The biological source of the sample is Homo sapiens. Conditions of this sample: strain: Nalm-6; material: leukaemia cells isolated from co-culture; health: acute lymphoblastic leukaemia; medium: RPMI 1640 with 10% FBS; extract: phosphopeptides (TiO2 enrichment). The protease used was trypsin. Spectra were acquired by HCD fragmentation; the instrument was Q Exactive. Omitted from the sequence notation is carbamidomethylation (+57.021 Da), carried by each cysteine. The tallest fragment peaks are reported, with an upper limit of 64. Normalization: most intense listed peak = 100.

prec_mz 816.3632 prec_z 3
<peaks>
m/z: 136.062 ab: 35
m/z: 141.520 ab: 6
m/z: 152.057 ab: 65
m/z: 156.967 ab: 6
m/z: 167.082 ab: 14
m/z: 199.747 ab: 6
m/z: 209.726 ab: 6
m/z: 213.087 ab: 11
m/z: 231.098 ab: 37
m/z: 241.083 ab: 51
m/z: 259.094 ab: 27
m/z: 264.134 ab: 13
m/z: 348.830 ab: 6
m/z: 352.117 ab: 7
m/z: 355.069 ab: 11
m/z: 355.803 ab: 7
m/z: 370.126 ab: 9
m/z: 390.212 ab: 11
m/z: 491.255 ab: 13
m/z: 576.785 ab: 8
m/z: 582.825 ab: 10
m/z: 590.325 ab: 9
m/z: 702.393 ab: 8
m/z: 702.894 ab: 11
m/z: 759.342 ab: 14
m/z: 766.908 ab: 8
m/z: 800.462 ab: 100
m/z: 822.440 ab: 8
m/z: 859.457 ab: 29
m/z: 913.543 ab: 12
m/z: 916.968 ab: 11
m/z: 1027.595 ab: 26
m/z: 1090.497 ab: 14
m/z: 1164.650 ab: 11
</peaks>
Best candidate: EEEEDGQEGS(ph)IHNLPLVTSQR (prob. 0.99)
Modifications: phosphorylation on S10; Chemical formula: C97H156N29O43P; Theoretical neutral mass: 2446.0649 Da; Mass error: +1.2 ppm; Bonds covered: 8 of 20; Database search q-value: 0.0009; Source protein: WD repeat and HMG-box DNA-binding protein 1 (WDHD1, O75717); Protein positions: 398-418; Taxon: Homo sapiens; Stretches of unproven order: E3-I11, P15-L16, S19-R21
What each peak is:
<peaks>
m/z: 136.062 ab: 35 ion: unknown
m/z: 141.520 ab: 6 ion: unknown
m/z: 152.057 ab: 65 ion: unknown
m/z: 156.967 ab: 6 ion: unknown
m/z: 167.082 ab: 14 ion: unknown
m/z: 199.747 ab: 6 ion: unknown
m/z: 209.726 ab: 6 ion: unknown
m/z: 213.087 ab: 11 ion: unknown
m/z: 231.098 ab: 37 ion: a2
m/z: 241.083 ab: 51 ion: b2-H2O
m/z: 259.094 ab: 27 ion: b2
m/z: 264.134 ab: 13 ion: unknown
m/z: 348.830 ab: 6 ion: unknown
m/z: 352.117 ab: 7 ion: unknown
m/z: 355.069 ab: 11 ion: unknown
m/z: 355.803 ab: 7 ion: unknown
m/z: 370.126 ab: 9 ion: b3-H2O
m/z: 390.212 ab: 11 ion: y3
m/z: 491.255 ab: 13 ion: y4
m/z: 576.785 ab: 8 ion: unknown
m/z: 582.825 ab: 10 ion: y10(2+)
m/z: 590.325 ab: 9 ion: y5
m/z: 702.393 ab: 8 ion: y13-H3PO4(2+)
m/z: 702.894 ab: 11 ion: y13-H3PO4(2+) iso1
m/z: 759.342 ab: 14 ion: unknown
m/z: 766.908 ab: 8 ion: y14-H3PO4(2+)
m/z: 800.462 ab: 100 ion: y7
m/z: 822.440 ab: 8 ion: unknown
m/z: 859.457 ab: 29 ion: y16-H3PO4(2+)
m/z: 913.543 ab: 12 ion: y8
m/z: 916.968 ab: 11 ion: y17-H3PO4(2+)
m/z: 1027.595 ab: 26 ion: y9
m/z: 1090.497 ab: 14 ion: unknown
m/z: 1164.650 ab: 11 ion: y10
</peaks>